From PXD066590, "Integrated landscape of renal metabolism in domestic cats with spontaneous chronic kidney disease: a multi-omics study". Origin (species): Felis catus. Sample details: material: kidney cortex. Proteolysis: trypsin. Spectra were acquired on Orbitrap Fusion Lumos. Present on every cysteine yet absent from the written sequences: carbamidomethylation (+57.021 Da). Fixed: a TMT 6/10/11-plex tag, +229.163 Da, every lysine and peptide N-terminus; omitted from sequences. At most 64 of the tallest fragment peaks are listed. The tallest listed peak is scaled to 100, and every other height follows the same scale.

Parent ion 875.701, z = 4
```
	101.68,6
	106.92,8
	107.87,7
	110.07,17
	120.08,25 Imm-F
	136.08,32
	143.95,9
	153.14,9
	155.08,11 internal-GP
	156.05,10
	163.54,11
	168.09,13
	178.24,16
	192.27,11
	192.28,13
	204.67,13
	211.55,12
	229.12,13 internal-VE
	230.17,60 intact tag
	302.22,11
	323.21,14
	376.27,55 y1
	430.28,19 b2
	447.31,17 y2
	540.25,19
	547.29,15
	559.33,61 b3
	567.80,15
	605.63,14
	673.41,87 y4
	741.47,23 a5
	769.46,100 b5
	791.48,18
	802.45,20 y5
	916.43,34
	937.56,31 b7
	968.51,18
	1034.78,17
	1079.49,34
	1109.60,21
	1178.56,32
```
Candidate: SLEPLPANGPDFGALGEEAEFVEVEPEAK - 90%
PTMs: only the fixed ones
Matched intensity: 54%
Backbone bonds with an ion: 8 of 28
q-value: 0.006
Protein's organism: Felis catus
Residues the ladder does not order: S1-L2, P4-L5, P6-A7, N8-V24, P26-E27